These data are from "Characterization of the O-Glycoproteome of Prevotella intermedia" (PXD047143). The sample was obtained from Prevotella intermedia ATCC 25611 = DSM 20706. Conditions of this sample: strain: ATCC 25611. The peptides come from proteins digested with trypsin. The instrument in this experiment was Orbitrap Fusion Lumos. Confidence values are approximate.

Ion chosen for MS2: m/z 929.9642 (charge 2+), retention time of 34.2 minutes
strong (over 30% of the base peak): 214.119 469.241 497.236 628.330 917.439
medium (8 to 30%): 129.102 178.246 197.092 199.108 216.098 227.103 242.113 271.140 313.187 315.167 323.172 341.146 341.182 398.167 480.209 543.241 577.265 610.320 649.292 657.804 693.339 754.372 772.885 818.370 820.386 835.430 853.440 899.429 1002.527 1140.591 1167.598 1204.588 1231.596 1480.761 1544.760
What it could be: {"VNTPGSVSDM(+15.99)KVPENGVL": "good"}
Mods: oxidation on M10
Elemental formula: C78H131N21O29S
Precursor mass error: -0.2 ppm
Bonds covered: 6 of 17
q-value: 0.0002
Matched peaks: 197.092 is b_2-NH3, 214.119 is b_2, 242.113 is int. PGS, 271.140 is int. NGV, 315.167 is b_3, 341.146 is int. PEN, 341.182 is int. PGSV, 398.167 is int. PENG, 469.241 is b_5, 497.236 is int. PENGV, 543.241 is int. PGSVSD, 610.320 is y_6-H2O, 628.330 is y_6, 772.885 is y_15^2, 1002.527 is y_9, 1140.591 is y_11-CH4SO, 1167.598 is b_12-CH4SO, 1204.588 is y_11, 1231.596 is b_12, 1480.761 is y_15-CH4SO, 1544.760 is y_15